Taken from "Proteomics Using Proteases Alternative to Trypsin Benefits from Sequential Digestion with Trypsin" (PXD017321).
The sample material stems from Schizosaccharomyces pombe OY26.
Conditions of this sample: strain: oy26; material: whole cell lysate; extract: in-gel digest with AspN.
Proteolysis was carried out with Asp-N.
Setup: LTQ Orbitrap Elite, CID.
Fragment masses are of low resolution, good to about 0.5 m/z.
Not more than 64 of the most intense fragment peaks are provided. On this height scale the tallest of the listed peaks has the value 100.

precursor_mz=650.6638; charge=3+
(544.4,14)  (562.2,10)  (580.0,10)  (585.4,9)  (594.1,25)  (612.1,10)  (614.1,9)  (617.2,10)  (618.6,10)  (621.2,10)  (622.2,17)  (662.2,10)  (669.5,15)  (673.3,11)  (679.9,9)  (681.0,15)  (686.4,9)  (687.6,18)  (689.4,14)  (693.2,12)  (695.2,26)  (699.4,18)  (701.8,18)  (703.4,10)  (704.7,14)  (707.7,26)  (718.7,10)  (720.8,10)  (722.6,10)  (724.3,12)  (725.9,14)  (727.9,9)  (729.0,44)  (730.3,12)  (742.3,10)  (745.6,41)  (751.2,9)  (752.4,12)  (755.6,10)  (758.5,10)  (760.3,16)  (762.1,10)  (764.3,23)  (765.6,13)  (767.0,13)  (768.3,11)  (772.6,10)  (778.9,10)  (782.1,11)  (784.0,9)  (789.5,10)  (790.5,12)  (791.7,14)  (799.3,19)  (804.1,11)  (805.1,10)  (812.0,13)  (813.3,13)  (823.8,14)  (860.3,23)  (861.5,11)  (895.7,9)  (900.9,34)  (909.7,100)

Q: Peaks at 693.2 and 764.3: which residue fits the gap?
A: The gap equals 71.1 and corresponds to alanine (A), which has a residue mass of 71.0.

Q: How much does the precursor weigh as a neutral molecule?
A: Neutral mass: 1948.970 Da; formula: (m/z − 1.00728) × 3.

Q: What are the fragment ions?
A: 562.2 [y6], 693.2 [y7], 745.6 [b13^2], 764.3 [y8], 909.7 [b17^2]

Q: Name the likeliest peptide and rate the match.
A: DILQQRGYLVAMTGDGVN (0.99)

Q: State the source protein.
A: Plasma membrane ATPase 1 (pma1, P09627), residues 618 to 635 (shared; other genes: 1).